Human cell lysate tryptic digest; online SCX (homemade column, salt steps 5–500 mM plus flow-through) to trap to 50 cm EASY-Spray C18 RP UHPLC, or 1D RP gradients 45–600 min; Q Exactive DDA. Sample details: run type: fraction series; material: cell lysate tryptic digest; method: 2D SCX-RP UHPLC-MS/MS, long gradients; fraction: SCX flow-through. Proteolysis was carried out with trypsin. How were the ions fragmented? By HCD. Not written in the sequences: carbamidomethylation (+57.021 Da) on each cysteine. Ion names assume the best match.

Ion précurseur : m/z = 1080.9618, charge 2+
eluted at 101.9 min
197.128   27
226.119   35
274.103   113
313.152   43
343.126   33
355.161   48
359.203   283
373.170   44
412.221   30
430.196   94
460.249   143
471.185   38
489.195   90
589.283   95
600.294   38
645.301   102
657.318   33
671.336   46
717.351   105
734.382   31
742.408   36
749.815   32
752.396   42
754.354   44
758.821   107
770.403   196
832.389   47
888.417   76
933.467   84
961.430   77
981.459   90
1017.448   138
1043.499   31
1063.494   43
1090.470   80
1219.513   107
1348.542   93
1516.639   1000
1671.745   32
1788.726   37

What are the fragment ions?
- y3, 359.203
- y4, 460.249
- y5, 589.283
- y6, 717.351
- y7, 832.389
- y8, 961.430
- y9, 1090.470
- y10, 1219.513
- y11, 1348.542
- y13, 1516.639
- y13++, 758.821
- y16, 1788.726
- b3, 373.170
- b4, 430.196
- y13-H2O++, 749.815
- b2-H2O, 226.119
- b3-H2O, 355.161
- SEG internal, 274.103
- SQP internal, 313.152

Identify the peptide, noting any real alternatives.
(+43.01)-LSEGSQPAEEEEDQETPSR (0.99)